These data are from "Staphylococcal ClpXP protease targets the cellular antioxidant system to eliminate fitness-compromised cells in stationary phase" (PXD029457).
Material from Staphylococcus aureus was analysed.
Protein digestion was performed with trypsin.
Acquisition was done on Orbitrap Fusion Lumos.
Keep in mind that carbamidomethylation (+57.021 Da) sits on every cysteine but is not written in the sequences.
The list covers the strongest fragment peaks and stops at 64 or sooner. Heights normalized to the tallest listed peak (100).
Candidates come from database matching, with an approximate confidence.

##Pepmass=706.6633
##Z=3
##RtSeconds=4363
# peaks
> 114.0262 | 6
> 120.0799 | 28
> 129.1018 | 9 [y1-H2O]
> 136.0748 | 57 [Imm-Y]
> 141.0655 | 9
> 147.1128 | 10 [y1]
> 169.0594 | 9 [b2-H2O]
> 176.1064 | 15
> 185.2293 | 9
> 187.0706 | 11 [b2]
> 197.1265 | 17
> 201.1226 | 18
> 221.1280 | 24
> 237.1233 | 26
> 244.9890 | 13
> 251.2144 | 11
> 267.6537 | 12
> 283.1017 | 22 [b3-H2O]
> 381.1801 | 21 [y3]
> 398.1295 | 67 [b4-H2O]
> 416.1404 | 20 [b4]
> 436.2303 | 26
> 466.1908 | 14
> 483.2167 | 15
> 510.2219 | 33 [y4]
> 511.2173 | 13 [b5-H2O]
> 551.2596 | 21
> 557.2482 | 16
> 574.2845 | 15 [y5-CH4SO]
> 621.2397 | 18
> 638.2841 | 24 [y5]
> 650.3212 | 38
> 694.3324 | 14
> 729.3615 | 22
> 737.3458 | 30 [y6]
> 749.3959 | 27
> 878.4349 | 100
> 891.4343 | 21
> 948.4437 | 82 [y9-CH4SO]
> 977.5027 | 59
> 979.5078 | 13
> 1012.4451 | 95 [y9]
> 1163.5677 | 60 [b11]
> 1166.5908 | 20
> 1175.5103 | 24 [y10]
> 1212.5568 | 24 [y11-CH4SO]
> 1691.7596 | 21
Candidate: EGNDISIITYGAM(ox)VQESM(ox)K, almost certain, 99%
Modified residues: oxidation on M13 and oxidation on M18; Chemical formula: C88H144N22O34S2; Theoretical neutral mass: 2116.9657 Da; Precursor mass error: +1.1 ppm; Explained intensity: 50%; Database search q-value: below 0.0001; Observed mass: 2116.968 Da